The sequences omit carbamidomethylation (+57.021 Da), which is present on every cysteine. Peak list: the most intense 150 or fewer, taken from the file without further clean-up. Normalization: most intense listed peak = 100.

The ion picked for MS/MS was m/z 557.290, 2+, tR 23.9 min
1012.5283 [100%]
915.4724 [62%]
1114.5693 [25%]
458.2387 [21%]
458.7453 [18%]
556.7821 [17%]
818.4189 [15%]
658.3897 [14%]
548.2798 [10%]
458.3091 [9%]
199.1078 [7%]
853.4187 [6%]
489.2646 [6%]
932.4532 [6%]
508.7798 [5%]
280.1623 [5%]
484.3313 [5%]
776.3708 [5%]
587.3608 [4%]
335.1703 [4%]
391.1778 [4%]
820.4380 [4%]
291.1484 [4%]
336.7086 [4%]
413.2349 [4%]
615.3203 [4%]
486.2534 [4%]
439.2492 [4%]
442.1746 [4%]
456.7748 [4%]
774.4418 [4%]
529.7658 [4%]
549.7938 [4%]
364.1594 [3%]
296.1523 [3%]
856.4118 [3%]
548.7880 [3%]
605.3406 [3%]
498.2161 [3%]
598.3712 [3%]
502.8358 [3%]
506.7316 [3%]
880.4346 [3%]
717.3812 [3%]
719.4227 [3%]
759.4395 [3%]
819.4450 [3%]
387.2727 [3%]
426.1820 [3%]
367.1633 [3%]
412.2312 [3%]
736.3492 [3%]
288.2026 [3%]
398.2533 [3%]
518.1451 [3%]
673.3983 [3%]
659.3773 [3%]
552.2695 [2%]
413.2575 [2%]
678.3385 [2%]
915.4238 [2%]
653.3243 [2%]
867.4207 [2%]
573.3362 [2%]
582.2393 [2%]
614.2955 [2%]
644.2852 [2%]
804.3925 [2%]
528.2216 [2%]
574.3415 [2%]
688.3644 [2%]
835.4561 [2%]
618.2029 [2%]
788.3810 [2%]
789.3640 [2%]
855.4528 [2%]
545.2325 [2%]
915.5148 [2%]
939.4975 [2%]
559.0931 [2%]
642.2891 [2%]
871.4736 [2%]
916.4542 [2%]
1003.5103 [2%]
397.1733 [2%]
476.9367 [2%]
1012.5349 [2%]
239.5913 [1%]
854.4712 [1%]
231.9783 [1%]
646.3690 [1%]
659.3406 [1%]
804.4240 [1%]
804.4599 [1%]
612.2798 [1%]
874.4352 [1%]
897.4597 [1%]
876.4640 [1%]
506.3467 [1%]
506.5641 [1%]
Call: TPPCAEALVR
Match confidence: 99%
Modified residues: only the fixed ones | Elemental formula: C47H80N14O15S | Monoisotopic mass: 1112.5648 Da | Intensity explained: 46% | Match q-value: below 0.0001 | Organism: Brucella abortus | Order taken from the database: A5-E6, L8-R10
Explained peaks: 387.2727 [y3]; 458.3091 [y4]; 658.3897 [y6]; 818.4189 [y7]; 915.4724 [y8]; 458.2387 [y8 2+]; 1012.5283 [y9]; 199.1078 [b2]; 897.4597 [y8-H2O]; 548.2798 [precursor-H2O 2+]; 426.1820 [PPCA internal]; 642.2891 [PCAEAL internal]

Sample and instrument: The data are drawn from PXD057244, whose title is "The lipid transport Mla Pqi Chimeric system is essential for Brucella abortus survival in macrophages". The sample analysed here came from Brucella abortus. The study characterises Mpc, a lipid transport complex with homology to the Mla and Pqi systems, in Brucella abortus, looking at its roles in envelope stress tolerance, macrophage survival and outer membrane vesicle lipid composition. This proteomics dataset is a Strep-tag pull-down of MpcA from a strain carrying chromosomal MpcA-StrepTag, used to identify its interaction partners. Experimental condition: material: cell lysate; extract: Strep-tag affinity pull-down of MpcA (MagStrep XT beads). Peptides were generated by digestion with trypsin. Analysis was carried out on timsTOF Pro.